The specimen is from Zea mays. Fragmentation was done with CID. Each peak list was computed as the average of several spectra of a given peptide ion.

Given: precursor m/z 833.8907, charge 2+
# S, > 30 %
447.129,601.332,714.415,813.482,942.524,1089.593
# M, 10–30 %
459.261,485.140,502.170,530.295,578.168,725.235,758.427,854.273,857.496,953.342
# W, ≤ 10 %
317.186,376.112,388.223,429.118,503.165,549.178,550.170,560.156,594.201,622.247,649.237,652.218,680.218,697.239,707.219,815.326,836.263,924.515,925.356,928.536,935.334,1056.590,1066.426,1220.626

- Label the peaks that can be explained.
  317.19 y3
388.22 y4
459.26 y5
530.30 y6
601.33 y7
714.42 y8
813.48 y9
942.52 y10
1089.59 y11
1220.63 y12
447.13 b4
578.17 b5
725.24 b6
854.27 b7
953.34 b8
1066.43 b9
924.52 y10-H2O
429.12 b4-H2O
560.16 b5-H2O
707.22 b6-H2O
836.26 b7-H2O
935.33 b8-H2O
550.17 a5
697.24 a6
925.36 a8
376.11 EDM internal

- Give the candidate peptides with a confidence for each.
  SDEDMFEVIAAAAAAR
P(correct): 0.99

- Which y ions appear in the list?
  y3, y4, y5, y6, y7, y8, y9, y10, y11 and y12.

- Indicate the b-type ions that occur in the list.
  b4, b5, b6, b7, b8 and b9.

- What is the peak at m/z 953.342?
  m/z 953.342 represents b8, namely the first 8 residues (SDEDMFEV), charge 1+.